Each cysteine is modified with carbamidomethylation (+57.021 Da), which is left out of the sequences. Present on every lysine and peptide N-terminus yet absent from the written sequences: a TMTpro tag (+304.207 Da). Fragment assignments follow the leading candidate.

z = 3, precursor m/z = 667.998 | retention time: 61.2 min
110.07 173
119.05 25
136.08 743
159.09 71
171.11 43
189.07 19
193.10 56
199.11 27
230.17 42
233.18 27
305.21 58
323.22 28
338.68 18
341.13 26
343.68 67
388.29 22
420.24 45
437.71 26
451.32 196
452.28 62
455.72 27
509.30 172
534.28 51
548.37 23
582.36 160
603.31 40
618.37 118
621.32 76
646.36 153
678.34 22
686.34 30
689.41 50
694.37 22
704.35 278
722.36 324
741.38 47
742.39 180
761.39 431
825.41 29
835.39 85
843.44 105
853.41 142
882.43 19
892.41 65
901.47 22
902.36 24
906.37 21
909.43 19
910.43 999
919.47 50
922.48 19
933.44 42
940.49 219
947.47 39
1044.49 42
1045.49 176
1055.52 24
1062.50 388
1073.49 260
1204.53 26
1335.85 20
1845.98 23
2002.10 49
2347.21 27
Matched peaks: immonium H (110.07), immonium W (159.09), intact tag (305.21), y1 (451.32), b1 (452.28), b2 (509.30), y2 (582.36), a3 (618.37), b3 (646.36), y3 (742.39), b4 (761.39), y4 (843.44), a5 (919.47), y5-H2O (922.48), y5 (940.49), b5 (947.47), b6-H2O (1044.49), y6 (1055.52), b6 (1062.50)
Assignment: FGHDWDPTCMK
Posterior probability: 99%
Alternative assignments: n/a
Calculated monoisotopic mass: 2000.9734 Da
Intensity explained: 39%
Cleavages seen: 10 of 10
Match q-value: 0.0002
Protein match: N-terminal amino-acid N(alpha)-acetyltransferase NatA (Txnl4a, A0A0G2K7P4)
Residues: 30-40
Measured neutral mass: 2000.972 Da
Stretches of unproven order: none

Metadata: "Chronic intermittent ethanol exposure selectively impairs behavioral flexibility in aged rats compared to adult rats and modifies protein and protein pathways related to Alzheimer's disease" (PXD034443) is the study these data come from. Material from Rattus norvegicus was analysed. Experimental condition: material: hippocampus; time: aged (70 weeks old at start); tmt mix: ethanol gavage and water gavage rats; fraction: 6. The peptides come from proteins digested with trypsin. Instrument of acquisition: Q Exactive HF.